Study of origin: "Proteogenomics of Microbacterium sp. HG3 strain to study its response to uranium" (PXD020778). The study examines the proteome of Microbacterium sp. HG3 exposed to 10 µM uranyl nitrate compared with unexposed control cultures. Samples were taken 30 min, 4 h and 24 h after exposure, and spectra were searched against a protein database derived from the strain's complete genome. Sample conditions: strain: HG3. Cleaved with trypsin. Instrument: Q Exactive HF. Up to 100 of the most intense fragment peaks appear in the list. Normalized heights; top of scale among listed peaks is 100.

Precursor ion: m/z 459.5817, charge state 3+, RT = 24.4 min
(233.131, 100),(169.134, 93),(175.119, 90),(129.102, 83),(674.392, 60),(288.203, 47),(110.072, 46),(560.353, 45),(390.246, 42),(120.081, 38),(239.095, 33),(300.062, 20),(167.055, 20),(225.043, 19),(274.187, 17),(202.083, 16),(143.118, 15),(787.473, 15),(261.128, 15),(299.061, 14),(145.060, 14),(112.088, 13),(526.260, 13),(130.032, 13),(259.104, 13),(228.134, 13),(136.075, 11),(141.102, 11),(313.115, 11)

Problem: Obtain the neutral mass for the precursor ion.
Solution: 1375.723 Da = 3 × (m/z − 1.00728).

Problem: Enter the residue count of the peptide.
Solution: 13 residues long.

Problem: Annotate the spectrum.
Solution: y1 = 175.119; y3 = 390.246; y5 = 560.353; y6 = 674.392; y7 = 787.473; b2 = 261.128; b6-CH4SO = 526.260; a2 = 233.131; NSG internal = 259.104; imm(R-NH3) = 112.088

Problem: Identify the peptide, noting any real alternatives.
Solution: M(ox)INSGALNGLSKR [very likely]

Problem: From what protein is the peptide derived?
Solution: Leucine--tRNA ligase (leuS, A0A4Y4B777, Microbacterium maritypicum), residues 428 to 440.

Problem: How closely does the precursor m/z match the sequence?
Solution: With a calculated m/z of 459.5820, the error comes to -0.7 ppm.

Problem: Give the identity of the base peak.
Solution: Ion: a2. m/z: 233.131. Corresponds to the first 2 residues (MI), charge 1+, minus CO.

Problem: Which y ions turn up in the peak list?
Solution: y1, y3, y5, y6 and y7.